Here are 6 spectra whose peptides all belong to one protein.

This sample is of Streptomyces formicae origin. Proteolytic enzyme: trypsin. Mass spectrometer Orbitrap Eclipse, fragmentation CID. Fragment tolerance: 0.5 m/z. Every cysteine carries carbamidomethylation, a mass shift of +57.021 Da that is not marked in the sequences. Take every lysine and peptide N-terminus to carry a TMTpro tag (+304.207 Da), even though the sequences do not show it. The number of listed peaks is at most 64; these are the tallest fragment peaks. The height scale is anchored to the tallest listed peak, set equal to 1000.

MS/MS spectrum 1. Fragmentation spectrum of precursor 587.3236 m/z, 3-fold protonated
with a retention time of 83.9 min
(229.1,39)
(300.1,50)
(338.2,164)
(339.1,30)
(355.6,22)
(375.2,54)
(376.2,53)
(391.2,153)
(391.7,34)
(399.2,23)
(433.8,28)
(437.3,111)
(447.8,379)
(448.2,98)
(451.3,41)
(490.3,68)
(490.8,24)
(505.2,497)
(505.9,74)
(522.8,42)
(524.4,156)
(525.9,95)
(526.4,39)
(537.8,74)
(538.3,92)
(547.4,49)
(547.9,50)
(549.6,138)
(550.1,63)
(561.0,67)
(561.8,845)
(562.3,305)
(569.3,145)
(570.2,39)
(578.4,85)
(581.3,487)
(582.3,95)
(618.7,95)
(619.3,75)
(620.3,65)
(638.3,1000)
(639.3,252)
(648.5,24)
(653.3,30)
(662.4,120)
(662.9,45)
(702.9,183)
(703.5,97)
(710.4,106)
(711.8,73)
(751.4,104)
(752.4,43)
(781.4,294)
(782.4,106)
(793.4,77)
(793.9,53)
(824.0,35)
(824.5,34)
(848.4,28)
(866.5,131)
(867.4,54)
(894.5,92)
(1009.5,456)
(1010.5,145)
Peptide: ELYALDIGGSVYR (confidence 99%)
Annotated peaks:
(229.1,39) = unknown
(300.1,50) = unknown
(338.2,164) = y2
(339.1,30) = unknown
(355.6,22) = unknown
(375.2,54) = unknown
(376.2,53) = unknown
(391.2,153) = b4^2
(391.7,34) = unknown
(399.2,23) = unknown
(433.8,28) = y8^2
(437.3,111) = y3
(447.8,379) = b5^2
(448.2,98) = unknown
(451.3,41) = unknown
(490.3,68) = y9^2
(490.8,24) = unknown
(505.2,497) = b6^2
(505.9,74) = unknown
(522.8,42) = unknown
(524.4,156) = y4
(525.9,95) = y10^2
(526.4,39) = unknown
(537.8,74) = unknown
(538.3,92) = unknown
(547.4,49) = b2
(547.9,50) = unknown
(549.6,138) = unknown
(550.1,63) = unknown
(561.0,67) = unknown
(561.8,845) = b7^2
(562.3,305) = unknown
(569.3,145) = unknown
(570.2,39) = unknown
(578.4,85) = unknown
(581.3,487) = y5
(582.3,95) = y5 isotope
(618.7,95) = b9^2
(619.3,75) = unknown
(620.3,65) = unknown
(638.3,1000) = y6
(639.3,252) = y6 isotope
(648.5,24) = unknown
(653.3,30) = b10-H2O^2
(662.4,120) = b10^2
(662.9,45) = unknown
(702.9,183) = b11-H2O^2
(703.5,97) = unknown
(710.4,106) = b3
(711.8,73) = unknown
(751.4,104) = y7
(752.4,43) = y7 isotope
(781.4,294) = b4
(782.4,106) = b4 isotope
(793.4,77) = b12^2
(793.9,53) = unknown
(824.0,35) = unknown
(824.5,34) = unknown
(848.4,28) = y8-H2O
(866.5,131) = y8 or a5
(867.4,54) = unknown
(894.5,92) = b5
(1009.5,456) = b6
(1010.5,145) = b6 isotope

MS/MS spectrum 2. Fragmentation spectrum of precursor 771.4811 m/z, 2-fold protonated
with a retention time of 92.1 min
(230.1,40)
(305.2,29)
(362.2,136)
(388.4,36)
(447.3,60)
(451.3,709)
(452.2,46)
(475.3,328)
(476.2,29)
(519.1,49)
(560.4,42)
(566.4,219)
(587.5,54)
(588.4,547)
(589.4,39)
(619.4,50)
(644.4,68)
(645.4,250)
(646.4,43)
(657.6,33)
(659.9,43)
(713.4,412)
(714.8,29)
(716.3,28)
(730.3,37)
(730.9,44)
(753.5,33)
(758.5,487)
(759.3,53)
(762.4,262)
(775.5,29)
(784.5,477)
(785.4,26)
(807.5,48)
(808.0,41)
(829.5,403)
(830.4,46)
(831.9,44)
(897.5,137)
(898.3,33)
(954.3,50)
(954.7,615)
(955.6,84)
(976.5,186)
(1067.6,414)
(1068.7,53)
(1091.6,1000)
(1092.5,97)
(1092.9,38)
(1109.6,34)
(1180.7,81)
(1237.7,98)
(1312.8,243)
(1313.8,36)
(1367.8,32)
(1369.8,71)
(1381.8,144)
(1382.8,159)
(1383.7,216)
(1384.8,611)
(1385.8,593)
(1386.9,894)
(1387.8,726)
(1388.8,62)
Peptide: GLLGIAFDK (confidence 99%)
Annotated peaks:
(230.1,40) = unknown
(305.2,29) = unknown
(362.2,136) = b1
(388.4,36) = unknown
(447.3,60) = a2
(451.3,709) = y1
(452.2,46) = y1 isotope
(475.3,328) = b2
(476.2,29) = b2 isotope
(519.1,49) = unknown
(560.4,42) = a3
(566.4,219) = y2
(587.5,54) = unknown
(588.4,547) = b3
(589.4,39) = b3 isotope
(619.4,50) = unknown
(644.4,68) = unknown
(645.4,250) = b4
(646.4,43) = b4 isotope
(657.6,33) = unknown
(659.9,43) = unknown
(713.4,412) = y3
(714.8,29) = unknown
(716.3,28) = unknown
(730.3,37) = unknown
(730.9,44) = unknown
(753.5,33) = unknown
(758.5,487) = b5
(759.3,53) = unknown
(762.4,262) = precursor-H2O^2
(775.5,29) = unknown
(784.5,477) = y4
(785.4,26) = y4 isotope
(807.5,48) = unknown
(808.0,41) = unknown
(829.5,403) = b6
(830.4,46) = b6 isotope
(831.9,44) = unknown
(897.5,137) = y5
(898.3,33) = unknown
(954.3,50) = unknown
(954.7,615) = y6
(955.6,84) = y6 isotope
(976.5,186) = b7
(1067.6,414) = y7
(1068.7,53) = y7 isotope
(1091.6,1000) = b8
(1092.5,97) = b8 isotope
(1092.9,38) = unknown
(1109.6,34) = unknown
(1180.7,81) = y8
(1237.7,98) = unknown
(1312.8,243) = unknown
(1313.8,36) = unknown
(1367.8,32) = unknown
(1369.8,71) = unknown
(1381.8,144) = unknown
(1382.8,159) = unknown
(1383.7,216) = unknown
(1384.8,611) = unknown
(1385.8,593) = unknown
(1386.9,894) = unknown
(1387.8,726) = unknown
(1388.8,62) = unknown

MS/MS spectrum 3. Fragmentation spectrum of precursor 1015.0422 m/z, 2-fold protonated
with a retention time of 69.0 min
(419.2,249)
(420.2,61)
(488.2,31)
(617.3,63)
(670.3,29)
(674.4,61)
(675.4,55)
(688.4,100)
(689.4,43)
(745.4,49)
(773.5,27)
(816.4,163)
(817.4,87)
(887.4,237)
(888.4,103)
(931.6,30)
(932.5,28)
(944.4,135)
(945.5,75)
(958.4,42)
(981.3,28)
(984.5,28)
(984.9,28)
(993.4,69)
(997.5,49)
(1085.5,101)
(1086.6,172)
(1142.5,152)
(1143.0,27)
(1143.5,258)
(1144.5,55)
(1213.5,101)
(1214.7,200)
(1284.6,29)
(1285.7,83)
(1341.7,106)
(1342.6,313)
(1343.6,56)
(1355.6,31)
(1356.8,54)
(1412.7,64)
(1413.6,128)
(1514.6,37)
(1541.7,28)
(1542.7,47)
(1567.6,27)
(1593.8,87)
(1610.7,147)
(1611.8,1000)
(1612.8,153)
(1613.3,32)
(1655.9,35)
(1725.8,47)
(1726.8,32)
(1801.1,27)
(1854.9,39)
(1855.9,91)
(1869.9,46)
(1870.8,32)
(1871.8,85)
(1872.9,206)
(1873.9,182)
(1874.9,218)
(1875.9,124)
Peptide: NPTAGAAGPGGTVWLAER (confidence 99%)
Annotated peaks:
(419.2,249) = b1
(420.2,61) = b1 isotope
(488.2,31) = unknown
(617.3,63) = b3
(670.3,29) = b4-H2O
(674.4,61) = y5
(675.4,55) = unknown
(688.4,100) = b4
(689.4,43) = b4 isotope
(745.4,49) = b5
(773.5,27) = y6
(816.4,163) = b6
(817.4,87) = b6 isotope
(887.4,237) = b7
(888.4,103) = b7 isotope
(931.6,30) = y8
(932.5,28) = unknown
(944.4,135) = b8
(945.5,75) = b8 isotope
(958.4,42) = unknown
(981.3,28) = unknown
(984.5,28) = unknown
(984.9,28) = unknown
(993.4,69) = unknown
(997.5,49) = unknown
(1085.5,101) = y10
(1086.6,172) = unknown
(1142.5,152) = y11
(1143.0,27) = unknown
(1143.5,258) = unknown
(1144.5,55) = unknown
(1213.5,101) = y12
(1214.7,200) = unknown
(1284.6,29) = y13
(1285.7,83) = unknown
(1341.7,106) = y14
(1342.6,313) = unknown
(1343.6,56) = unknown
(1355.6,31) = b13
(1356.8,54) = unknown
(1412.7,64) = y15
(1413.6,128) = unknown
(1514.6,37) = unknown
(1541.7,28) = b14
(1542.7,47) = unknown
(1567.6,27) = unknown
(1593.8,87) = y17-NH3
(1610.7,147) = y17
(1611.8,1000) = unknown
(1612.8,153) = unknown
(1613.3,32) = unknown
(1655.9,35) = unknown
(1725.8,47) = b16
(1726.8,32) = b16 isotope
(1801.1,27) = unknown
(1854.9,39) = b17
(1855.9,91) = unknown
(1869.9,46) = unknown
(1870.8,32) = unknown
(1871.8,85) = unknown
(1872.9,206) = unknown
(1873.9,182) = unknown
(1874.9,218) = unknown
(1875.9,124) = unknown

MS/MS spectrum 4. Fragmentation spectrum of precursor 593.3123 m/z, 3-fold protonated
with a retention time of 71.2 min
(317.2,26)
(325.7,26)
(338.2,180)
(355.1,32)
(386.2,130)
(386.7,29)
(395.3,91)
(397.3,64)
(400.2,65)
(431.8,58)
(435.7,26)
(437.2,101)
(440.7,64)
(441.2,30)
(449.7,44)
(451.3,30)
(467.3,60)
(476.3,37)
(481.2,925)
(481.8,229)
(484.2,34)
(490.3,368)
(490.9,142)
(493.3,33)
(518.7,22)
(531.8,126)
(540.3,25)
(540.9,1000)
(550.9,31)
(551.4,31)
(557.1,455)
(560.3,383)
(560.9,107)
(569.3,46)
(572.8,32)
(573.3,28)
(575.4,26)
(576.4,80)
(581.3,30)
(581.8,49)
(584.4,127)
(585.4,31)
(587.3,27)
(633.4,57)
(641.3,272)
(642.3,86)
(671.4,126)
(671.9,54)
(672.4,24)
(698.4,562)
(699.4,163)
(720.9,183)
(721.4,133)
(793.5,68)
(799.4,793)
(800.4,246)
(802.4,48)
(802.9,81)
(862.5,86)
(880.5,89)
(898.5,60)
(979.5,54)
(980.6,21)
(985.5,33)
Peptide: TGLGCSVTGGFVYR (confidence 99%)
Annotated peaks:
(317.2,26) = unknown
(325.7,26) = unknown
(338.2,180) = y2
(355.1,32) = unknown
(386.2,130) = unknown
(386.7,29) = unknown
(395.3,91) = unknown
(397.3,64) = unknown
(400.2,65) = y7^2
(431.8,58) = unknown
(435.7,26) = unknown
(437.2,101) = y3
(440.7,64) = unknown
(441.2,30) = unknown
(449.7,44) = unknown
(451.3,30) = unknown
(467.3,60) = unknown
(476.3,37) = unknown
(481.2,925) = b7-H2O^2
(481.8,229) = unknown
(484.2,34) = unknown
(490.3,368) = b7^2
(490.9,142) = unknown
(493.3,33) = y9^2
(518.7,22) = unknown
(531.8,126) = b8-H2O^2
(540.3,25) = unknown
(540.9,1000) = b8^2
(550.9,31) = unknown
(551.4,31) = unknown
(557.1,455) = unknown
(560.3,383) = b9-H2O^2
(560.9,107) = unknown
(569.3,46) = b9^2
(572.8,32) = unknown
(573.3,28) = y10^2
(575.4,26) = unknown
(576.4,80) = b3
(581.3,30) = unknown
(581.8,49) = unknown
(584.4,127) = y4
(585.4,31) = y4 isotope
(587.3,27) = unknown
(633.4,57) = b4
(641.3,272) = y5
(642.3,86) = y5 isotope
(671.4,126) = b11^2
(671.9,54) = unknown
(672.4,24) = unknown
(698.4,562) = y6
(699.4,163) = y6 isotope
(720.9,183) = b12^2
(721.4,133) = unknown
(793.5,68) = unknown
(799.4,793) = y7
(800.4,246) = y7 isotope
(802.4,48) = unknown
(802.9,81) = b13^2
(862.5,86) = b6-H2O
(880.5,89) = b6
(898.5,60) = y8
(979.5,54) = b7
(980.6,21) = b7 isotope
(985.5,33) = y9

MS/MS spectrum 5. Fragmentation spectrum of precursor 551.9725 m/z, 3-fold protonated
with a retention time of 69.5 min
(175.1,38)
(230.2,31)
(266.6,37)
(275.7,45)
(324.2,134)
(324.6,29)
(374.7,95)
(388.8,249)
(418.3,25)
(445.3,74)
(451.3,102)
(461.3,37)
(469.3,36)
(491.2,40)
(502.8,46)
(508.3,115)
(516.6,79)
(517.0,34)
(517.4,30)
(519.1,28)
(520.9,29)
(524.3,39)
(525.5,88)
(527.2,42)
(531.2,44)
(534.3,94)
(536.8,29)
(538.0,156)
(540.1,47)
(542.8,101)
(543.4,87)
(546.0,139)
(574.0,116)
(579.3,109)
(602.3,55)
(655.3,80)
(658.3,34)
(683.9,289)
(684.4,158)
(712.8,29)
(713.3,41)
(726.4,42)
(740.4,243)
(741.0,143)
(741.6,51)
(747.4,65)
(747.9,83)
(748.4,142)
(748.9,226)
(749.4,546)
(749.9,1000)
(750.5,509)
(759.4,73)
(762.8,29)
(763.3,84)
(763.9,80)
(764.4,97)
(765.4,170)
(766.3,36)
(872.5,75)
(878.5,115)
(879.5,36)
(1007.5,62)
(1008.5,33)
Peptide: ARDEIWAYGLR (confidence 99%)
Annotated peaks:
(175.1,38) = y1
(230.2,31) = unknown
(266.6,37) = unknown
(275.7,45) = unknown
(324.2,134) = b3^2
(324.6,29) = unknown
(374.7,95) = unknown
(388.8,249) = b4^2
(418.3,25) = unknown
(445.3,74) = b5^2
(451.3,102) = unknown
(461.3,37) = unknown
(469.3,36) = unknown
(491.2,40) = unknown
(502.8,46) = unknown
(508.3,115) = y4
(516.6,79) = unknown
(517.0,34) = unknown
(517.4,30) = unknown
(519.1,28) = unknown
(520.9,29) = unknown
(524.3,39) = unknown
(525.5,88) = unknown
(527.2,42) = unknown
(531.2,44) = unknown
(534.3,94) = unknown
(536.8,29) = unknown
(538.0,156) = unknown
(540.1,47) = unknown
(542.8,101) = unknown
(543.4,87) = unknown
(546.0,139) = precursor-H2O^3
(574.0,116) = b7^2
(579.3,109) = y5
(602.3,55) = unknown
(655.3,80) = b8^2
(658.3,34) = unknown
(683.9,289) = b9^2
(684.4,158) = unknown
(712.8,29) = unknown
(713.3,41) = unknown
(726.4,42) = unknown
(740.4,243) = b10^2
(741.0,143) = unknown
(741.6,51) = unknown
(747.4,65) = unknown
(747.9,83) = unknown
(748.4,142) = a4 or y6-NH3
(748.9,226) = unknown
(749.4,546) = unknown
(749.9,1000) = unknown
(750.5,509) = unknown
(759.4,73) = b4-NH3
(762.8,29) = unknown
(763.3,84) = unknown
(763.9,80) = unknown
(764.4,97) = unknown
(765.4,170) = y6
(766.3,36) = y6 isotope
(872.5,75) = unknown
(878.5,115) = y7
(879.5,36) = y7 isotope
(1007.5,62) = y8
(1008.5,33) = y8 isotope

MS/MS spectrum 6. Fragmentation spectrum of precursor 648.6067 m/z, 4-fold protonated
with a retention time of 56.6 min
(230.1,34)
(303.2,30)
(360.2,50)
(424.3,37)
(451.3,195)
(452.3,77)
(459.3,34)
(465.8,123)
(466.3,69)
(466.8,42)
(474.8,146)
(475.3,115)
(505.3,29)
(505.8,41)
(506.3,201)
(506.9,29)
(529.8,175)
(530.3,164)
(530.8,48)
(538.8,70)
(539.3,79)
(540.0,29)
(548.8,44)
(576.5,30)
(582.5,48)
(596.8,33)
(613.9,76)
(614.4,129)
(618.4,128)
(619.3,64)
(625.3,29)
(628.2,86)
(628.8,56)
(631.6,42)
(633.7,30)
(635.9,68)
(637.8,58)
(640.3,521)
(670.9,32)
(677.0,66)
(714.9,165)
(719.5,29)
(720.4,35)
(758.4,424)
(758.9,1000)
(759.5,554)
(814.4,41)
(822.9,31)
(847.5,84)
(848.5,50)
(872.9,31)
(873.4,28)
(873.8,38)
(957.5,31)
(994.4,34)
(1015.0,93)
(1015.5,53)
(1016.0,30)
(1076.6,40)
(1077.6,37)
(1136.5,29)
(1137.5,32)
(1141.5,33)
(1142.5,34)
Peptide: TVITQTQPYPNHNGGDIK (confidence 99%)
Annotated peaks:
(230.1,34) = unknown
(303.2,30) = unknown
(360.2,50) = unknown
(424.3,37) = unknown
(451.3,195) = y1
(452.3,77) = y1 isotope
(459.3,34) = unknown
(465.8,123) = unknown
(466.3,69) = unknown
(466.8,42) = unknown
(474.8,146) = b6^2
(475.3,115) = unknown
(505.3,29) = b2
(505.8,41) = unknown
(506.3,201) = y11^3
(506.9,29) = unknown
(529.8,175) = unknown
(530.3,164) = unknown
(530.8,48) = unknown
(538.8,70) = unknown
(539.3,79) = unknown
(540.0,29) = unknown
(548.8,44) = unknown
(576.5,30) = unknown
(582.5,48) = unknown
(596.8,33) = unknown
(613.9,76) = unknown
(614.4,129) = unknown
(618.4,128) = b3
(619.3,64) = b3 isotope
(625.3,29) = unknown
(628.2,86) = y9^2
(628.8,56) = unknown
(631.6,42) = unknown
(633.7,30) = unknown
(635.9,68) = unknown
(637.8,58) = unknown
(640.3,521) = unknown
(670.9,32) = unknown
(677.0,66) = unknown
(714.9,165) = unknown
(719.5,29) = b4
(720.4,35) = unknown
(758.4,424) = unknown
(758.9,1000) = y11^2
(759.5,554) = unknown
(814.4,41) = unknown
(822.9,31) = unknown
(847.5,84) = b5
(848.5,50) = b5 isotope
(872.9,31) = y13^2
(873.4,28) = unknown
(873.8,38) = unknown
(957.5,31) = unknown
(994.4,34) = unknown
(1015.0,93) = b16^2
(1015.5,53) = unknown
(1016.0,30) = unknown
(1076.6,40) = b7
(1077.6,37) = unknown
(1136.5,29) = unknown
(1137.5,32) = unknown
(1141.5,33) = unknown
(1142.5,34) = unknown

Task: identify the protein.
Glucose/Sorbosone dehydrogenase domain-containing protein (KY5_7990c, A0A291QN65).

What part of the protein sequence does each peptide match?
NPTAGAAGPGGTVWLAER (49-66), GLLGIAFDK (96-104), TVITQTQPYPNHNGGDIK (139-156), ARDEIWAYGLR (215-225), TGLGCSVTGGFVYR (295-308), ELYALDIGGSVYR (362-374).

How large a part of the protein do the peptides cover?
The peptides cover 83 of the 378 residues, i.e. 22%.